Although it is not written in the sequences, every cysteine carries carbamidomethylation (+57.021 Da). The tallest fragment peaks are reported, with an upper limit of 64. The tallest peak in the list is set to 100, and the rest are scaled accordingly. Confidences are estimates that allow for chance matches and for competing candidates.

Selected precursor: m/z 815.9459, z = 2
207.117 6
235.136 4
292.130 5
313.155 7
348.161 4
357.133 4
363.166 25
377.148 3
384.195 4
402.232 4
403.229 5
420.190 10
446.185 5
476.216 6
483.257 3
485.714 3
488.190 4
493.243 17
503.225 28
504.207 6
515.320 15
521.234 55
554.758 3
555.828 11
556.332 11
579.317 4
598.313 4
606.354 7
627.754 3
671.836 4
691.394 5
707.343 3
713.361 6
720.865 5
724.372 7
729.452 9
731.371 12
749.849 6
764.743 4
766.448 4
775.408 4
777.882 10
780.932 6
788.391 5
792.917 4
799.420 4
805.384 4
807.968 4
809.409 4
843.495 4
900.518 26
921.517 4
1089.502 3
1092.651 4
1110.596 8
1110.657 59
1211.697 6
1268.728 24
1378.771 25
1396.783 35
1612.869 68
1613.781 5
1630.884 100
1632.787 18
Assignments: 402.232 (y(4)), 515.320 (y(5) +L), 729.452 (y(7) +TI), 843.495 (y(8) +N), 900.518 (y(9) +G), 1110.657 (y(11) +PL), 555.828 (y(11) 2+), 1211.697 (y(12) +T), 606.354 (y(12) 2+), 1268.728 (y(13) +G), 1396.783 (y(14) +Q), 363.166 (b(3) +AYQ), 420.190 (b(4) +G), 521.234 (b(5) +T), 731.371 (b(7) +PL), 788.391 (b(8) +G), 1092.651 (y(11)-H2O), 1378.771 (y(14)-H2O), 503.225 (b(5)-H2O), 504.207 (b(5)-NH3), 713.361 (b(7)-H2O), 493.243 (a(5)), 1630.884 (precursor), 292.130 (internal YQ), 483.257 (internal PLGNT), 556.332 (y(11) 2+ M+1)
ID: AYQGTPLGNTILGPTK (prob. 0.99)
Elemental formula: C73H119N19O23
Error: +2.8 ppm
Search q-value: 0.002
Cleavage: one end was not made by the enzyme

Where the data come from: Proteolysis was carried out with trypsin. Instrument used: timsTOF Pro.